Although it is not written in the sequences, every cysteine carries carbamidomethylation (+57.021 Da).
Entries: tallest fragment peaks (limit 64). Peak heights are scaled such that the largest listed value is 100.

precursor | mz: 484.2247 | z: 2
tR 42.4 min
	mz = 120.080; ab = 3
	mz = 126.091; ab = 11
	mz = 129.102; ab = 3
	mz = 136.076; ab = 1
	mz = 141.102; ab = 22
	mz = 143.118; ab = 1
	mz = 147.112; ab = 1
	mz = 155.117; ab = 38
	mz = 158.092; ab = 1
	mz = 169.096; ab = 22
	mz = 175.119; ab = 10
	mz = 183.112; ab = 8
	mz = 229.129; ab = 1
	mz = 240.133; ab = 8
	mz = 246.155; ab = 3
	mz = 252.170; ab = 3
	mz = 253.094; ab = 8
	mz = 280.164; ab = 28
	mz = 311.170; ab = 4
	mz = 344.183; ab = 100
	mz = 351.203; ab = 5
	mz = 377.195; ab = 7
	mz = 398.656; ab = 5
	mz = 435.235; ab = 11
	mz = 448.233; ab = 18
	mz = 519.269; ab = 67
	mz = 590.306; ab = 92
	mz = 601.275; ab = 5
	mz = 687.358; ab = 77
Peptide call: S(+79.97)LPAAAMAR
Est. probability: 99%
Other contenders: none
Mods: phosphorylation on S1
Error: -1.0 ppm
Intensity explained: 87%
Bond coverage: 7 of 8
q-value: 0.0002
Observed mass: 966.435 Da
Order not fixed by the main ion series: S1-L2
Fragment assignments:
- y7²⁺, 344.183
- y6, 590.306
- y7, 687.358
- y5, 519.269
- b3-H3PO4, 280.164
- PA-CO internal, 141.102
- PA internal, 169.096
- y4, 448.233
- p-H3PO4²⁺, 435.235
- y1, 175.119
- PAA internal, 240.133
- b2-H3PO4, 183.112
- a2, 253.094
- y3, 377.195
- b4-H3PO4, 351.203
- PAAA internal, 311.170
- y2, 246.155
- y2-NH3, 229.129
- y1-NH3, 158.092

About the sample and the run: Organism(s): Homo sapiens. Recorded for this sample: material: cancer cell line. Enzyme: trypsin. Run on Q Exactive Plus.